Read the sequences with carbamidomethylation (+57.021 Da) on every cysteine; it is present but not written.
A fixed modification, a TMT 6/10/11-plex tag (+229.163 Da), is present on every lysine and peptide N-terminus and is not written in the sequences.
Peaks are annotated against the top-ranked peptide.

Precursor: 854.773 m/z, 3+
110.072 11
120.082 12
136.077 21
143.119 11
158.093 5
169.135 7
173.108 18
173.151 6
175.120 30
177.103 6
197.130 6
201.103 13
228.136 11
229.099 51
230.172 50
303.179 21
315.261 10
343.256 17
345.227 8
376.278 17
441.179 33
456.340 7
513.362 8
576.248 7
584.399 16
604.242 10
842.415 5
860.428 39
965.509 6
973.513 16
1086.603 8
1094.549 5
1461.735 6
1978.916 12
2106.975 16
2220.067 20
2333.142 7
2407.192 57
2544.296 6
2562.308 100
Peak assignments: 175.12 y1, 345.23 y3, 965.51 y9, 1094.55 y10, 1978.92 y18, 2106.98 y20, 2220.07 y21, 343.26 b1, 456.34 b2, 513.36 b3, 584.40 b4, 158.09 y1-NH3, 315.26 a1, 2562.31 precursor, 136.08 imm. Y, 230.17 whole tag
Top hit: LIGAPPGYVGYEEGGYLTEAVR + a sodium ion in place of a proton (+21.982 Da) (site open)
Reliability: 40%
Close rivals: something else (confidence 60%)
Precursor neutral mass: 2561.297 Da

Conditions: Source species: Cupriavidus necator H16. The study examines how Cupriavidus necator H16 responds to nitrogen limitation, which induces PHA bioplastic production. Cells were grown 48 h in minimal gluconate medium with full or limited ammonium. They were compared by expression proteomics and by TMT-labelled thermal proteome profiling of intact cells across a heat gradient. Recorded for this sample: strain: H16; material: cells. Digestion: trypsin. These spectra were measured on Q Exactive. The peak lists were processed by MaxQuant, which moves fragments of known charge to their 1+ m/z.